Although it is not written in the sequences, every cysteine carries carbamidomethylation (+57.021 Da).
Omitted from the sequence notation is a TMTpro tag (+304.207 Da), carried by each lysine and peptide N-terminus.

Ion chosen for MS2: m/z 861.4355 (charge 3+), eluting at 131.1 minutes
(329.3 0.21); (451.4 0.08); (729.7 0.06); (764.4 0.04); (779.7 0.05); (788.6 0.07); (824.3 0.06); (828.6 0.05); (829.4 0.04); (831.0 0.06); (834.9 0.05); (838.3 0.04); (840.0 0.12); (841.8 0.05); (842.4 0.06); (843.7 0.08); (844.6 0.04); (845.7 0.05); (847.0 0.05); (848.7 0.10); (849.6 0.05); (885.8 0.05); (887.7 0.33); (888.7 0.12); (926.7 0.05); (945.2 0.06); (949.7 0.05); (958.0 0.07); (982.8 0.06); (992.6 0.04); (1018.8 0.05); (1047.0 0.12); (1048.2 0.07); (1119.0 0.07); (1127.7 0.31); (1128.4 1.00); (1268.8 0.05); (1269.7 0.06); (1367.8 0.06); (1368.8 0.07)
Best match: LEALGVPDGATFCEDFQVPGR, very likely
Formula: C108[13C]7H177N27[15N]2O36S
Mass error: +1.5 ppm
Share of listed intensity explained: 31%
Bonds covered: 5 of 20
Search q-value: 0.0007
Source protein: TIR domain-containing adapter molecule 1 (TICAM1, Q8IUC6)
Fragment ions: y3 = 329.3 | b12-H2O^2 = 729.7 | b5 = 788.6 | y15^2 = 848.7 | b6 = 887.7 | b6 13C = 888.7 | y17^2 = 926.7 | y19^2 = 1018.8 | b18^2 = 1127.7

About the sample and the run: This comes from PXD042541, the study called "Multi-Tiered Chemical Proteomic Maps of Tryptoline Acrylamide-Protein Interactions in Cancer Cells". Organism(s): Homo sapiens. Recorded for this sample: strain: Ramos; material: cells. Protein cleavage by trypsin. Method used for fragmentation: CID. The fragment scans are low resolution (about ±0.5 m/z).